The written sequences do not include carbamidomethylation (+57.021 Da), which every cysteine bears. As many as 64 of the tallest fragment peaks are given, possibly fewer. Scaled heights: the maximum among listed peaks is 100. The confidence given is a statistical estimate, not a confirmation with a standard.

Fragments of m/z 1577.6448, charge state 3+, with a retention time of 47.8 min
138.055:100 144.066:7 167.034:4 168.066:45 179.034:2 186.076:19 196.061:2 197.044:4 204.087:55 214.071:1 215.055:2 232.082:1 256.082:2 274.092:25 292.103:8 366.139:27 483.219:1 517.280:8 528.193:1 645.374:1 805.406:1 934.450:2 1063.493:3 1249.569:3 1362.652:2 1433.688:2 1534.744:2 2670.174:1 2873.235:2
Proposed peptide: ESQGVCNETMTALWEECKPCLK, glycosylated (about 2061 Da of glycan, composition uncertain)
Confidence in the match: 90%
Precursor neutral mass: 4729.913 Da
Peak identities: 517.280 = y4, 645.374 = y5, 805.406 = y6, 934.450 = y7, 1063.493 = y8, 1249.569 = y9, 1362.652 = y10, 1433.688 = y11, 1534.744 = y12, 483.219 = b5-H2O, 138.055 = HexNAc fragment oxonium, 144.066 = HexNAc fragment oxonium, 168.066 = HexNAc-2H2O oxonium, 186.076 = HexNAc-H2O oxonium, 204.087 = HexNAc oxonium, 366.139 = HexHexNAc oxonium, 528.193 = Hex2HexNAc oxonium, 2670.174 = Y0, 2873.235 = Y1

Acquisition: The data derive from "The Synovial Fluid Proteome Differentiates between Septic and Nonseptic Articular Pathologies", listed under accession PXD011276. Organism of origin: Equus caballus. Sample conditions: material: synovial fluid; health: healthy; collection: post mortem, abattoir; extract: ProteoMiner low-abundance protein enrichment, on-bead tryptic digest. Digestion: trypsin. The instrument in this experiment was Q Exactive.